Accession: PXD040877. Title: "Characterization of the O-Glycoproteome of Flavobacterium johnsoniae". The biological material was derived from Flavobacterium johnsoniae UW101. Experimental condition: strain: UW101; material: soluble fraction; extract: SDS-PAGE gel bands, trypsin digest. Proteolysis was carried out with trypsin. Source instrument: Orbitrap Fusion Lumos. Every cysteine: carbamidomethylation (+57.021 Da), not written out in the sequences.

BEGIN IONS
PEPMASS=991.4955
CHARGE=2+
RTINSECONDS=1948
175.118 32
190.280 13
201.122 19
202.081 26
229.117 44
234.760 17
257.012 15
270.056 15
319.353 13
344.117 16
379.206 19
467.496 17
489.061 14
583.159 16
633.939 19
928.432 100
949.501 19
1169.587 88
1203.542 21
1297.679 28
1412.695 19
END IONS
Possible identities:
- VEINNDKGYTLINEGFR - good
Calculated mass: 1980.9905 Da
Error: -7.1 ppm
Intensity explained: 50%
Cleavages seen: 7 of 16
Protein match: non-reducing end alpha-L-arabinofuranosidase (Fjoh_3113, A5FF88)
Residues: 112-128
Measured neutral mass: 1980.976 Da
Residues whose order the peaks leave open: V1-E2, I3-N5, G8-Y9, T10-E14, G15-F16
Peaks accounted for: y10 = 1169.59 | b2 = 229.12 | y1 = 175.12 | y11 = 1297.68 | a2 = 201.12 | y12 = 1412.70 | y3 = 379.21 | y8 = 949.50 | internal NND = 344.12